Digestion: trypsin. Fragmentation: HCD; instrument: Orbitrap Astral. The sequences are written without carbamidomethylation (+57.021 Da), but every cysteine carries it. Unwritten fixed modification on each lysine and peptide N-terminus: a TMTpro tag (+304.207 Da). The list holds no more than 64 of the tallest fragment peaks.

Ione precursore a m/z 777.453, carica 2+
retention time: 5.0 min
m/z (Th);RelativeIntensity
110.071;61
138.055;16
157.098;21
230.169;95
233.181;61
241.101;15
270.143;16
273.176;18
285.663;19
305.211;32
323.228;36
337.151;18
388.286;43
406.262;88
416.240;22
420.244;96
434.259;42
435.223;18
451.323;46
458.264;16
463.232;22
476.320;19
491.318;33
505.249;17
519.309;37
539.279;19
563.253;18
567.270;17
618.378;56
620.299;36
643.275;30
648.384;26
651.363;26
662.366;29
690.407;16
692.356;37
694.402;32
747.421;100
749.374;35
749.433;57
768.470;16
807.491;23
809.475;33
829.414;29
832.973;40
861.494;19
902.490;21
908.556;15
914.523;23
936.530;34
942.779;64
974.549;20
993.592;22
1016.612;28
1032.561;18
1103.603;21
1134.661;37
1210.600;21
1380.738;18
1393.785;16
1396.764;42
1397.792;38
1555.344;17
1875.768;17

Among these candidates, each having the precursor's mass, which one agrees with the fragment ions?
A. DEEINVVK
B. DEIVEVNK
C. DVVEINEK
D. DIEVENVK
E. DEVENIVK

DVVEINEK, option C. Matched b and y ion counts: 4 for A, 5 for B, 11 for C, 5 for D and 4 for E.

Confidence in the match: almost certain
Peak labels: 420.244 is b1; 451.323 is y1; 491.318 is a2; 519.309 is b2; 618.378 is b3; 694.402 is y3; 747.421 is b4; 807.491 is y4; 936.530 is y5; 974.549 is b6; 1103.603 is b7; 1134.661 is y7